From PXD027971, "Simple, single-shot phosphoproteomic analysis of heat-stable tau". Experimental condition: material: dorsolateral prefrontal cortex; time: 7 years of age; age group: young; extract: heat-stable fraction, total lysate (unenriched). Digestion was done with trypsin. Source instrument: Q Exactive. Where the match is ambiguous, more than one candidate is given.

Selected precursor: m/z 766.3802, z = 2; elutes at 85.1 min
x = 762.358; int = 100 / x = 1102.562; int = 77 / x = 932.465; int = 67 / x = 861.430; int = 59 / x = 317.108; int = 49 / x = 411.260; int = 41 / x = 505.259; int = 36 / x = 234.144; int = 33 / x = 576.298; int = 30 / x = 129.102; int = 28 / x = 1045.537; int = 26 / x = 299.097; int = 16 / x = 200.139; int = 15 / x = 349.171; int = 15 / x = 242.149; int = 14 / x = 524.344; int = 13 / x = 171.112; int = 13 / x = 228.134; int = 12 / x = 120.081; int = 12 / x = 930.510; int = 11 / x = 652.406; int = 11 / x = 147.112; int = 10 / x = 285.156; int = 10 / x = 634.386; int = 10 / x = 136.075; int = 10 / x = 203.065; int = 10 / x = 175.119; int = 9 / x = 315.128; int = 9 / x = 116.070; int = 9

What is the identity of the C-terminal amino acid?
Lysine, written K.

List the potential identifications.
DSNLGLAVGEAGVDSK (prob. 99%)

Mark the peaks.
762.358 y8, 1102.562 y12, 932.465 y10, 861.430 y9, 317.108 b3, 505.259 y5, 234.144 y2, 576.298 y6, 129.102 y1-H2O, 1045.537 y11, 299.097 b3-H2O, 200.139 internal NL-CO, 349.171 y3, 242.149 internal GLA, 171.112 internal LG, 228.134 internal NL, 147.112 y1, 285.156 internal NLG, 203.065 b2, 315.128 internal GEAG